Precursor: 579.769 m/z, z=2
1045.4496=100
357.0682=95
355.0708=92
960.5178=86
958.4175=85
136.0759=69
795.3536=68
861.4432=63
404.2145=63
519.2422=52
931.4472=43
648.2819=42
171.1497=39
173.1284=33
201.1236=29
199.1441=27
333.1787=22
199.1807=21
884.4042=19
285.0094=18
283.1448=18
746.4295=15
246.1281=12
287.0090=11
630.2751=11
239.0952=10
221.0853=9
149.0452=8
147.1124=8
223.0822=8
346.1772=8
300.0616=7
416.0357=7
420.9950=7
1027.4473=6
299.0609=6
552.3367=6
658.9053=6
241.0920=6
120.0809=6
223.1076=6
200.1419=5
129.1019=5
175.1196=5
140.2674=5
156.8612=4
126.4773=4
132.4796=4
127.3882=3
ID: ISYFEN[Deamidated]AGEK
Estimated confidence: high, 99%
Formula: C52H75N11O19 | Calculated mass: 1157.5241 Da | Share of listed intensity explained: 47% | Backbone bonds with an ion: 8 of 9 | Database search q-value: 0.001 | Organism: Trichoplusia ni | Neutral mass: 1157.523 Da | Residues whose order the peaks leave open: G8-E9
Explained peaks: 120.0809 -> imm. F, 129.1019 -> y1-18, 136.0759 -> imm. Y, 147.1124 -> y1, 173.1284 -> a2, 201.1236 -> b2, 333.1787 -> y3, 346.1772 -> b3-18, 404.2145 -> y4, 519.2422 -> y5, 630.2751 -> y6-18, 648.2819 -> y6, 795.3536 -> y7, 958.4175 -> y8, 1027.4473 -> y9-18, 1045.4496 -> y9

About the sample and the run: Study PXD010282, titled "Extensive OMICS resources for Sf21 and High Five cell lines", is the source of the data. Organisms in this study: Spodoptera frugiperda and Trichoplusia ni. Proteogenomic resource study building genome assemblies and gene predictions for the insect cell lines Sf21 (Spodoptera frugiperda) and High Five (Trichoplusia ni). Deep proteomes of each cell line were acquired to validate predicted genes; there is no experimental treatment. Sample conditions: strain: High Five; material: cells; extract: tryptic peptides, high pH reversed-phase prefractionated; method: MaxQuant Andromeda peak list, HCD FTMS. Protease: trypsin. Fragments with a clear isotope pattern were recalculated as singly charged ions.